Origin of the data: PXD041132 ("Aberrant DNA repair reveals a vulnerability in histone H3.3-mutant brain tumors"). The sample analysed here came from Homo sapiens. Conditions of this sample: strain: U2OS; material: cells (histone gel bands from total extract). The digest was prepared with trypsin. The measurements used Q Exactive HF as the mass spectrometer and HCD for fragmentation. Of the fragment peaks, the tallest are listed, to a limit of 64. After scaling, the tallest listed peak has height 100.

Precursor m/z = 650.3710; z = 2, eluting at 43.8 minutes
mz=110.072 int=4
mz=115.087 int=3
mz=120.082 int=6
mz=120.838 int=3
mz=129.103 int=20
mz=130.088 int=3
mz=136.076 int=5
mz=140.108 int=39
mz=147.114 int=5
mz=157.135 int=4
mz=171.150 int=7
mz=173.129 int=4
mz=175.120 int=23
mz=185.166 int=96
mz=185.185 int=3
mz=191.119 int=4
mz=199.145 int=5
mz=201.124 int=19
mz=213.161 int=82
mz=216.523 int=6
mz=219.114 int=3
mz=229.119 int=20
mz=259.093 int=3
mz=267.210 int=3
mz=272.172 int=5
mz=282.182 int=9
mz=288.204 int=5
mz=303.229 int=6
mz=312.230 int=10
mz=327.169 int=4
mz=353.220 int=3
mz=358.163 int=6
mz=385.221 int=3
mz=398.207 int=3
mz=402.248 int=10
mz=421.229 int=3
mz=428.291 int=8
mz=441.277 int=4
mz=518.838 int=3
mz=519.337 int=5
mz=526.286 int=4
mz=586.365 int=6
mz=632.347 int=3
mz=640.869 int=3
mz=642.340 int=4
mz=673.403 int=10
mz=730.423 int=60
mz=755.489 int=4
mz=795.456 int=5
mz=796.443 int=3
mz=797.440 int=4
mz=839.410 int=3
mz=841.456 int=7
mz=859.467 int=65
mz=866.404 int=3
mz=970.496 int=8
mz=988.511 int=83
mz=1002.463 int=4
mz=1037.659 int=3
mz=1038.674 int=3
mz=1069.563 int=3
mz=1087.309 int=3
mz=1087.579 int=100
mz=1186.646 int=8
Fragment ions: 175.120 y1 +R, 288.204 y2 +I, 402.248 y3 +N, 586.365 y4 +K(prop), 673.403 y5 +S, 730.423 y6 +G, 859.467 y7 +E, 988.511 y8 +E, 1087.579 y9 +V, 1186.646 y10 +V, 213.161 b2 +IV, 312.230 b3 +V, 441.277 b4 +E, 385.221 y3-NH3, 841.456 y7-H2O, 421.229 y7-H2O++, 970.496 y8-H2O, 1069.563 y9-H2O, 185.166 a2, 171.150 VV-CO internal, 199.145 VV internal, 201.124 VE-CO internal, 229.119 VE internal, 259.093 EE internal, 358.163 VEE internal
Peptide candidates:
#1 IVVEEGSK(prop)NIR (0.90)
Precursor mass error: +6.2 ppm
Explained intensity: 76%
Backbone bonds with an ion: 10 of 10
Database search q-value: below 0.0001
Source protein: Pyruvate dehydrogenase protein X component, mitochondrial (PDHX, O00330)
Taxon: Homo sapiens
Residues whose order the peaks leave open: none